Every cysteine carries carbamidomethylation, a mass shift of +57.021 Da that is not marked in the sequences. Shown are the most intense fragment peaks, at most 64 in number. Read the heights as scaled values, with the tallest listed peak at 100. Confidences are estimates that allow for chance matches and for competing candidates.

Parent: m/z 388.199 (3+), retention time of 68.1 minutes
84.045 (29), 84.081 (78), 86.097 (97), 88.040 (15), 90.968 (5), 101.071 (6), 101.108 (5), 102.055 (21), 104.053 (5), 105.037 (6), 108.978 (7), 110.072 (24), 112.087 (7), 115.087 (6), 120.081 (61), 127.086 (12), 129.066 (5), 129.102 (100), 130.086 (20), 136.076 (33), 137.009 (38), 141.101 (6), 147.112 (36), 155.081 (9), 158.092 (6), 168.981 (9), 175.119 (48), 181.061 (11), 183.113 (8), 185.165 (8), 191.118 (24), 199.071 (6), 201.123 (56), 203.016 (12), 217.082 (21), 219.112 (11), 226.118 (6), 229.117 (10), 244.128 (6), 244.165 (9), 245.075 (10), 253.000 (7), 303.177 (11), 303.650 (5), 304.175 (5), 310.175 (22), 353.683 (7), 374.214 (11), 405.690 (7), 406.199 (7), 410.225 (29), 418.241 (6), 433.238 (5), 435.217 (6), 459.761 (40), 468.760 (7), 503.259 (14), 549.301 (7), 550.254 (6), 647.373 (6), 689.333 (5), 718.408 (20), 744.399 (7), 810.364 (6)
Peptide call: DEVLRYPDR
Est. probability: 99%
PTMs: none
Molecular formula: C50H79N15O17
Calculated monoisotopic mass: 1161.5778 Da
Share of listed intensity explained: 33%
Precursor neutral mass: 1161.575 Da
Labelled peaks: 84.045: immonium E-H2O, 86.097: immonium L/I, 88.040: a1, 102.055: immonium E, 112.087: immonium R-NH3, 136.076: immonium Y, 158.092: y1-NH3, 175.119: y1, 217.082: a2, 245.075: b2, 353.683: y5 2+, 410.225: y6 2+, 459.761: y7 2+, 550.254: y4, 689.333: y5-NH3

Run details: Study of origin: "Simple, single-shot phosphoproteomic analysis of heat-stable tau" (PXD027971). Species listed for the study: Macaca mulatta and Rattus norvegicus. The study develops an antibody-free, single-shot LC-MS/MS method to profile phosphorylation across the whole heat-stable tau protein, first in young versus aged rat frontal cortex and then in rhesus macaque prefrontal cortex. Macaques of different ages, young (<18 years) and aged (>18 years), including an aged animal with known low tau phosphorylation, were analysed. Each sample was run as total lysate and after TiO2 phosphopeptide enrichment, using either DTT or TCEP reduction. Sample conditions: material: dorsolateral prefrontal cortex; time: 15.5 years of age; age group: young; extract: heat-stable fraction, total lysate (unenriched). Digested with trypsin. The mass spectrometer used for acquisition was Q Exactive.